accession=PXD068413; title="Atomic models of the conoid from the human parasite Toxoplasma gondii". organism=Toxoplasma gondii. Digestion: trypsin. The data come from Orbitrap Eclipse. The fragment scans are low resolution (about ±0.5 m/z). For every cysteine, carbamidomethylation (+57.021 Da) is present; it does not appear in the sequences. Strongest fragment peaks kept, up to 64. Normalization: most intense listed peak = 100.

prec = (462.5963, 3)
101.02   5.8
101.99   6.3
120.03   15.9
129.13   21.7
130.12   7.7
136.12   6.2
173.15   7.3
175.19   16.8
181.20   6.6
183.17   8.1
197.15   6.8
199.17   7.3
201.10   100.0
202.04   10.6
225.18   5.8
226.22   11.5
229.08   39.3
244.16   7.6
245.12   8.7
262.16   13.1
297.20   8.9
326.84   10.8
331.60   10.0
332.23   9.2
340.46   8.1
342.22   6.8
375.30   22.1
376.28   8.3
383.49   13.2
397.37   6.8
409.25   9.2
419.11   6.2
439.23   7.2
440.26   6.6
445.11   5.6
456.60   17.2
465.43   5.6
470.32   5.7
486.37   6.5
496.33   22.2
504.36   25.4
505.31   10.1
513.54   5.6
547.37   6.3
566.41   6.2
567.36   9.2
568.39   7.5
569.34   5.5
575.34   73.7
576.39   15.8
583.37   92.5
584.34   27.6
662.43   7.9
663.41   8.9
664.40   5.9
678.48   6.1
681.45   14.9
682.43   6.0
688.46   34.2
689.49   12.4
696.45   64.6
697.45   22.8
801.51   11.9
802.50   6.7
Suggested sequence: QNVDKLLAELSR
ID confidence: near certain, 99%
PTMs: none; Elemental formula: C59H104N18O20; Theoretical neutral mass: 1384.7674 Da; Error: -0.3 ppm; Matched intensity: 37%; Bond coverage: 9 of 11; Taxon: Toxoplasma gondii
Marked peaks:
175.19,y1
225.18,b2-18
226.22,b2-17
229.08,b4^2+
244.16,y2-18
245.12,y2-17
262.16,y2
342.22,b3
375.30,y3
439.23,b4-18
465.43,y8^2+
486.37,y4-18
504.36,y4
505.31,y4 isotope
567.36,b5-18
575.34,y5
576.39,y5 isotope
681.45,b6-17
682.43,b6-17 isotope
688.46,y6
689.49,y6 isotope
801.51,y7
802.50,y7 isotope